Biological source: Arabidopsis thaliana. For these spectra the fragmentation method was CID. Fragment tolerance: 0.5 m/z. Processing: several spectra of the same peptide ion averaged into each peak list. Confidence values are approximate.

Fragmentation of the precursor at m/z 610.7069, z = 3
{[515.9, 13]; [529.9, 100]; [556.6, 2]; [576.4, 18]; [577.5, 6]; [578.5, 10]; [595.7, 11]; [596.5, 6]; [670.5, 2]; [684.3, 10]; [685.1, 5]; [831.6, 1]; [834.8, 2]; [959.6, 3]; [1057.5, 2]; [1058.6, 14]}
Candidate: [+144.1021]-VEK[+144.1021]GEQVPVIATK[+144.1021] (almost certain)
Protein's organism: Arabidopsis thaliana
Ion assignments: 576.4: y4 | 831.6: b5 | 959.6: b6 | 1058.6: b7 | 578.5: b8^2 | 529.9: b7^2 or y12^3 | 684.3: b10^2 or b4-H2O | 577.5: y4+i